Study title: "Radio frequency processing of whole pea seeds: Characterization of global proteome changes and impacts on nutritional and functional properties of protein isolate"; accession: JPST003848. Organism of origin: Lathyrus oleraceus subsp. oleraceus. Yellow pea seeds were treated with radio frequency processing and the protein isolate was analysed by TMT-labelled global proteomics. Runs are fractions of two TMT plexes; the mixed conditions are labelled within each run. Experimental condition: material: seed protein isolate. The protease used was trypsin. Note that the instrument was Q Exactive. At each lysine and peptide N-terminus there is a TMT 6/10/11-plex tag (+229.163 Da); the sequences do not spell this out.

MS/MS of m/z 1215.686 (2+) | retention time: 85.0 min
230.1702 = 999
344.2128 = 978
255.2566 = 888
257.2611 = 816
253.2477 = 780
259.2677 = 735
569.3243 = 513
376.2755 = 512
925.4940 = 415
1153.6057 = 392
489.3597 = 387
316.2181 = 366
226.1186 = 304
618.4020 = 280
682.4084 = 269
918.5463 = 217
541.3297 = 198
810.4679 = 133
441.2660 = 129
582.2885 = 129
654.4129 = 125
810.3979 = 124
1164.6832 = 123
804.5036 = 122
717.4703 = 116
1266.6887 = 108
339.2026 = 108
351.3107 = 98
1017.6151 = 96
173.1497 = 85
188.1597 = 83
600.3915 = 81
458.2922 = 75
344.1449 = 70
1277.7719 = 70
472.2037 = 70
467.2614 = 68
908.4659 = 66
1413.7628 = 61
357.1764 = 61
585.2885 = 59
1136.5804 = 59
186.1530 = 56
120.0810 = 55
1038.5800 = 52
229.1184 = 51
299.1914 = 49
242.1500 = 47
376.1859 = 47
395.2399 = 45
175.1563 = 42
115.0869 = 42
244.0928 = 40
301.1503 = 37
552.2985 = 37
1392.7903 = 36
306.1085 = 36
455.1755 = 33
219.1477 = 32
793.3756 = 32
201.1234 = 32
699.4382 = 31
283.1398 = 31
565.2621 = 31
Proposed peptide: NPQLQDLDIFVNSVEIK (99%)
Molecular formula: C104[13C]8H182N24[15N]2O33; Monoisotopic mass: 2429.3572 Da; Bonds covered: 16 of 16; Order taken from the database: none
Ion assignments:
230.1702 = 999 [cleaved tag]
344.2128 = 978 [b1]
255.2566 = 888 [?]
257.2611 = 816 [?]
253.2477 = 780 [?]
259.2677 = 735 [?]
569.3243 = 513 [b3]
376.2755 = 512 [y1]
925.4940 = 415 [b6]
1153.6057 = 392 [b8]
489.3597 = 387 [y2]
316.2181 = 366 [a1]
226.1186 = 304 [int PQ]
618.4020 = 280 [y3]
682.4084 = 269 [b4]
918.5463 = 217 [y6]
541.3297 = 198 [a3]
810.4679 = 133 [b5]
441.2660 = 129 [b2]
582.2885 = 129 [int PQLQD]
654.4129 = 125 [a4]
810.3979 = 124 [?]
1164.6832 = 123 [y8]
804.5036 = 122 [y5]
717.4703 = 116 [y4]
1266.6887 = 108 [b9]
339.2026 = 108 [int PQL]
351.3107 = 98 [?]
1017.6151 = 96 [y7]
173.1497 = 85 [?]
188.1597 = 83 [?]
600.3915 = 81 [y3-H2O]
458.2922 = 75 [?]
344.1449 = 70 [int DLD]
1277.7719 = 70 [y9]
472.2037 = 70 [int QDLD]
467.2614 = 68 [int PQLQ]
908.4659 = 66 [b6-NH3]
1413.7628 = 61 [b10]
357.1764 = 61 [int LQD]
585.2885 = 59 [?]
1136.5804 = 59 [b8-NH3]
186.1530 = 56 [?]
120.0810 = 55 [immonium F]
1038.5800 = 52 [b7]
229.1184 = 51 [int DL]
299.1914 = 49 [?]
242.1500 = 47 [int QL]
376.1859 = 47 [int DIF]
395.2399 = 45 [?]
175.1563 = 42 [?]
115.0869 = 42 [?]
244.0928 = 40 [int QD]
301.1503 = 37 [int VNS]
552.2985 = 37 [b3-NH3]
1392.7903 = 36 [y10]
306.1085 = 36 [?]
455.1755 = 33 [?]
219.1477 = 32 [?]
793.3756 = 32 [?]
201.1234 = 32 [int DL-CO]
699.4382 = 31 [?]
283.1398 = 31 [int VNS-H2O]
565.2621 = 31 [?]